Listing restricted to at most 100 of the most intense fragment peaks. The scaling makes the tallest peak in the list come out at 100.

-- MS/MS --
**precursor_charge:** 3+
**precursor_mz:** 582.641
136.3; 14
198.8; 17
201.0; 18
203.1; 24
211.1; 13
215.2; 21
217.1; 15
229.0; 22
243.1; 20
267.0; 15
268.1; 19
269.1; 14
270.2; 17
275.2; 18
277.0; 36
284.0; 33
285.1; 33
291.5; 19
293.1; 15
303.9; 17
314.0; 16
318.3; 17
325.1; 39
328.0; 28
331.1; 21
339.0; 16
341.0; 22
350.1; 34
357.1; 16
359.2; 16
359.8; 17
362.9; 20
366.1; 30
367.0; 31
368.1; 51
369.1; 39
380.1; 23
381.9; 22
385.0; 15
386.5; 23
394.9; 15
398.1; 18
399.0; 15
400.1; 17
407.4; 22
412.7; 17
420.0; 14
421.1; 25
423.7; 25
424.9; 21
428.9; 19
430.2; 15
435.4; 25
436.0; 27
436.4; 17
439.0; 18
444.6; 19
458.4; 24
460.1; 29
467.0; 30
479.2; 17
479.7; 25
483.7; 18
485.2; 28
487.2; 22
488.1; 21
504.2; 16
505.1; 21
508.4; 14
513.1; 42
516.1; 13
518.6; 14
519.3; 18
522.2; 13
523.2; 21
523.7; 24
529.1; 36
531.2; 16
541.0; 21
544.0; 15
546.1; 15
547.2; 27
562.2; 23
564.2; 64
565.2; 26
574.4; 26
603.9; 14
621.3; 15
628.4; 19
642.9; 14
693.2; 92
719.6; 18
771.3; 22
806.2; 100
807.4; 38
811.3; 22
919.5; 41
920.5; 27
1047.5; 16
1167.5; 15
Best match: TENSPVAQILEEFLR [confident]
Modified residues: none
Calculated mass: 1744.8996 Da
Source protein: Peptidase M16-like (Tery_2773, Q110W8)
Position in protein: 267-281
Protein's organism: Trichodesmium erythraeum
Precursor neutral mass: 1744.901 Da
Stretches of unproven order: T1-P5, V6-A7, E12-R15
Explained peaks: 806.2 -> y6+ | 693.2 -> y5+ | 564.2 -> y4+ | 919.5 -> y7+ | 807.4 -> y6+ isotope | 529.1 -> b5+ | 350.1 -> b7++ | 460.1 -> y7++ | 328.0 -> b3-NH3+ | 547.2 -> y4-NH3+ | 920.5 -> y7+ isotope | 565.2 -> y4+ isotope | 1047.5 -> y8+

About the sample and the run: The sample material stems from Trichodesmium erythraeum IMS101. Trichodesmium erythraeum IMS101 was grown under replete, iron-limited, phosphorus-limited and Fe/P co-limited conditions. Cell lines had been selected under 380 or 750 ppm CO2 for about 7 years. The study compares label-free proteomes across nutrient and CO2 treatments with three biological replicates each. The sample: strain: IMS101. The peptides come from proteins digested with trypsin. The peptides were measured on Orbitrap Fusion. Fragments were measured at unit resolution, so match them within 0.5 m/z.